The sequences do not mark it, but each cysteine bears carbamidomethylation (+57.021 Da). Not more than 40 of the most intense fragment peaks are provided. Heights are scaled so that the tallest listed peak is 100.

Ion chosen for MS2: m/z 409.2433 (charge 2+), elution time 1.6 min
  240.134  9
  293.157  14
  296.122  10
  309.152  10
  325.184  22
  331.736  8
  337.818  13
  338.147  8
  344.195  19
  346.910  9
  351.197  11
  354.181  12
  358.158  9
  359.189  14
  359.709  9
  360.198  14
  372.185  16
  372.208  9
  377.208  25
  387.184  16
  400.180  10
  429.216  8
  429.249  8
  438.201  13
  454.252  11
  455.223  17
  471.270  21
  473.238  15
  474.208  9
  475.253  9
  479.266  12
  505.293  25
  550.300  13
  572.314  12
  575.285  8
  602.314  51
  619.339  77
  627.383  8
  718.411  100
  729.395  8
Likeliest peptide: VVNKETK, probability 98%
Modified residues: none; Elemental formula: C35H64N10O12; Calculated mass: 816.4705 Da; Precursor mass error: +1.9 ppm; Explained intensity: 47%; Bonds covered: 4 of 6; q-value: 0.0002
Peak assignments: y6-17^2 at 351.197, y3-18 at 359.189, y6^2 at 359.709, y3 at 377.208, int. NKET at 473.238, y4 at 505.293, y5-17 at 602.314, y5 at 619.339, y6 at 718.411

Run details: The analysed material came from Caulobacter vibrioides NA1000. Conditions of this sample: strain: NA1000; material: whole cells. The proteins were cleaved with trypsin. The mass spectrometer was timsTOF Pro.